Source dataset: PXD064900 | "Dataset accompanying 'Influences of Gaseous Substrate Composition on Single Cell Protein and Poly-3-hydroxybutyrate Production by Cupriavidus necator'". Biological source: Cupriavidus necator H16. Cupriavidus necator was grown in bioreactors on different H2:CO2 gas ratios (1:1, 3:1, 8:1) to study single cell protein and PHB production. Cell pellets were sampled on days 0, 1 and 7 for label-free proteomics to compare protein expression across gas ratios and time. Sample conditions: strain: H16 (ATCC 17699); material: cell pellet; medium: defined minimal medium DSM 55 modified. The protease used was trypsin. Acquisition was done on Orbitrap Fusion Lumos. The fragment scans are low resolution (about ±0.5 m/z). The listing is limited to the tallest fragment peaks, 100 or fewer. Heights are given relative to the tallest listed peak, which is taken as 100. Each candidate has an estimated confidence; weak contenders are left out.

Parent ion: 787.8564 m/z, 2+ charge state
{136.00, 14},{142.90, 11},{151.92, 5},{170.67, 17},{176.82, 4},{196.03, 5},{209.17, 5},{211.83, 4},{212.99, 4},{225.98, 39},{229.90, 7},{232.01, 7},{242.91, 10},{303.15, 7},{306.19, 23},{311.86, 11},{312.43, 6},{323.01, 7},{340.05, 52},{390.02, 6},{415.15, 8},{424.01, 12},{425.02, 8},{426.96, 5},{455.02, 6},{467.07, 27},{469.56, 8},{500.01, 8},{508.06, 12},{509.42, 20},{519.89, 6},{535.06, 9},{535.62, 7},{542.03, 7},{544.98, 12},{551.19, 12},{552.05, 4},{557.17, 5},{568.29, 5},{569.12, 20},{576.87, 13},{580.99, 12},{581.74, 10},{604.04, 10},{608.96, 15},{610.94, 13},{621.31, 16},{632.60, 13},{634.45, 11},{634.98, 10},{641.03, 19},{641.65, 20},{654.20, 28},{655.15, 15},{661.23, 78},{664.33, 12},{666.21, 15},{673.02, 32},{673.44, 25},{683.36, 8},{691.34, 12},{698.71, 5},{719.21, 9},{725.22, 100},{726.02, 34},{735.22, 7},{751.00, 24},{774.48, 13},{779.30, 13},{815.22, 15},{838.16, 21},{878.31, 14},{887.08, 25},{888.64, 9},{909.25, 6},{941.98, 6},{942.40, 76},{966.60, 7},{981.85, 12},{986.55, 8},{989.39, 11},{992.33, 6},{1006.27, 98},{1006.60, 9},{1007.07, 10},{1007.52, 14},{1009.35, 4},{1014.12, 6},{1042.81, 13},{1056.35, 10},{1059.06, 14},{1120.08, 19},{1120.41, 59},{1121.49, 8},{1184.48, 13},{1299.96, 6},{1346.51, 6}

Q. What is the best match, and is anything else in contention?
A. {"NDPQNPALAGM(ox)M(ox)QR": 0.99}

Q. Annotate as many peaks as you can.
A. b2-H2O+ 211.83, b2-NH3+ 212.99, b2+ 229.90, y2+ 303.15, b4+ 455.02, b5-H2O+ 551.19, b5+ 569.12, y5+ 654.20, y5+ 13C 655.15, b6+ 666.21, y12++ 673.02, b7-H2O+ 719.21, y6+ 725.22, y6+ 13C 726.02, y7+ 838.16, y8+ 909.25, y9-NH3+ 989.39, y9+ 1006.27, y10+ 1120.41, y10+ 13C 1121.49

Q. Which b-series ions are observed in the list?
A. b2, b4, b5 and b6.